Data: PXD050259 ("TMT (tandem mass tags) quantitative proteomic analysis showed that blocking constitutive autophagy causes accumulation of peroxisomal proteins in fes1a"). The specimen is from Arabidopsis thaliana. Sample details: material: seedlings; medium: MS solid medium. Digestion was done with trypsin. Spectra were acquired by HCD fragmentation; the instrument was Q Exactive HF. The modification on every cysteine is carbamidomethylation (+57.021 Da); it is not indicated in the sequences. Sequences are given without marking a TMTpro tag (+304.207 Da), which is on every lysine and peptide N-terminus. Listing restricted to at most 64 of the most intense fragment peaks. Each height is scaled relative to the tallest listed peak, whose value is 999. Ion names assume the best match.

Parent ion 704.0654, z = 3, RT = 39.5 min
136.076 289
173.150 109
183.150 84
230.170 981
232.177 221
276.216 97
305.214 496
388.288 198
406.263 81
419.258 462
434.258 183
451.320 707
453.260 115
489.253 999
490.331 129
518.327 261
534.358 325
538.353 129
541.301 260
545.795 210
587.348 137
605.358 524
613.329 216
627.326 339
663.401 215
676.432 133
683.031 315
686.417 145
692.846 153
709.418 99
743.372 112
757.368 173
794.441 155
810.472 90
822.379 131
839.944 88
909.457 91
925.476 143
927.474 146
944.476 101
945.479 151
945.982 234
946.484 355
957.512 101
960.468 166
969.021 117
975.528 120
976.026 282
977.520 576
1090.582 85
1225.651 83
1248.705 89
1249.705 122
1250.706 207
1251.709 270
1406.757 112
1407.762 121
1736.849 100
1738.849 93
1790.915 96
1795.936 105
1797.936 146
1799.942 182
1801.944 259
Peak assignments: y1 = 451.320 | y2 = 538.353 | y4 = 709.418 | y5 = 810.472 | y7^2 = 541.301 | y10 = 1406.757 | b1 = 419.258 | b2 = 518.327 | b3 = 605.358 | b3-H2O = 587.348 | b4-H2O = 686.417 | a2 = 490.331 | whole tag = 305.214 | y10+i = 1407.762
Possible sequences: {"NVSVPIDRDTGNSK": "very strong"}
Mods: only the fixed ones | Molecular formula: C77[13C]14H154N22[15N]4O30 | Bonds covered: 9 of 13 | Measured neutral mass: 2109.174 Da